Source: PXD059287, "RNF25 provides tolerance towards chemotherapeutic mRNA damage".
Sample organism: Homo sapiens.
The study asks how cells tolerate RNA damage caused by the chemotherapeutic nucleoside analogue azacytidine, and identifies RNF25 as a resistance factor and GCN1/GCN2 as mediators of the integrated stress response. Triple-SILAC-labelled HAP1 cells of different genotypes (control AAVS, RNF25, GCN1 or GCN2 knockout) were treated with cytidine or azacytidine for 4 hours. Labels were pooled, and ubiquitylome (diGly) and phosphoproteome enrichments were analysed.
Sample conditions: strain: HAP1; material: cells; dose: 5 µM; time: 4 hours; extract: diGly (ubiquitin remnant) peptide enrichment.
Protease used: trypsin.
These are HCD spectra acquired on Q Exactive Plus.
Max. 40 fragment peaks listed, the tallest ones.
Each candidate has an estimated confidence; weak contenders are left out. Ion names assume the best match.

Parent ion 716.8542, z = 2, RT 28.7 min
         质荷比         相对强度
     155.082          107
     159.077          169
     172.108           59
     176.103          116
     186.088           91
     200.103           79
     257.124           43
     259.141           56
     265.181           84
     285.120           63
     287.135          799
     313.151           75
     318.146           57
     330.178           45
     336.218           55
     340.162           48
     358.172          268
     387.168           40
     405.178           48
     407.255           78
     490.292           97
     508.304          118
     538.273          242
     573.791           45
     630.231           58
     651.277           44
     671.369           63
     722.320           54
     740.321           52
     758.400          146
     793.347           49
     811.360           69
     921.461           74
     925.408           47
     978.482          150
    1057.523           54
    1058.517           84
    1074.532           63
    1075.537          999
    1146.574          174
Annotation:
265.181 y2 +NK[Label:2H(4)]
336.218 y3 +A
407.255 y4 +A
508.304 y5 +T
671.369 y6 +Y
758.400 y7 +S
921.461 y8 +Y
978.482 y9 +G
1075.537 y10 +P
538.273 y10++
1146.574 y11 +A
573.791 y11++
159.077 b2 +TG
287.135 b3 +Q
358.172 b4 +A
925.408 b9
490.292 y5-H2O
1057.523 y10-H2O
1058.517 y10-NH3
340.162 b4-H2O
259.141 a3
330.178 a4
155.082 internal-PG
172.108 internal-QA-CO
186.088 internal-GQ
200.103 internal-QA
257.124 internal-GQA
318.146 internal-PGY
405.178 internal-PGYS
Top hit: TGQAPGYSYTAANK[Label:2H(4)], 0.99
Elemental formula: C62H89[2H]4N17O22 | Calculated mass: 1431.6932 Da | Share of listed intensity explained: 87% | Bonds covered: 11 of 13 | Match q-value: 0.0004 | From protein: Cytochrome c (CYCS, P99999) | Position in protein: 41-54 | Organism: Homo sapiens | Measured neutral mass: 1431.694 Da